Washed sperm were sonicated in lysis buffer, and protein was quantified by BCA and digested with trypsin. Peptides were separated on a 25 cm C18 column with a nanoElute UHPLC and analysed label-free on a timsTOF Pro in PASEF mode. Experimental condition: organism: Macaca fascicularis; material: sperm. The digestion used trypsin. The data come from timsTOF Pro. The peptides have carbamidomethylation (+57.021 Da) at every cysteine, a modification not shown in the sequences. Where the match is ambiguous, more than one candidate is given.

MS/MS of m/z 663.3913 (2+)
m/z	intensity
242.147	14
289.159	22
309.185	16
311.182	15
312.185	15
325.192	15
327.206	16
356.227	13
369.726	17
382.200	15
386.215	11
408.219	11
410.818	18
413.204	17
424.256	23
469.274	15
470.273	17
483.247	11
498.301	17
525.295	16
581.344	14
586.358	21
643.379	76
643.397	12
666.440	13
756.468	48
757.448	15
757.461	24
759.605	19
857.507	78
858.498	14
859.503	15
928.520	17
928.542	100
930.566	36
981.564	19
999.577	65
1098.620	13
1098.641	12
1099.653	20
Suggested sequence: NLVAATLGAILNR
P(correct): 99%
Precursor mass error: -11.0 ppm
Explained intensity: 48%
Cleavages seen: 8 of 12
Observed mass: 1324.768 Da
Specificity: one end was not made by the enzyme
Residues whose order the peaks leave open: N1-L2, A9-L11, N12-R13
Marked peaks: 289.159 -> y2+; 586.358 -> y5+; 643.397 -> y6+; 756.468 -> y7+; 857.507 -> y8+; 928.542 -> y9+; 999.577 -> y10+; 1098.641 -> y11+; 327.206 -> b3+; 469.274 -> b5+; 498.301 -> y4-NH3+; 981.564 -> y10-H2O+; 309.185 -> b3-H2O+; 242.147 -> internal-VAA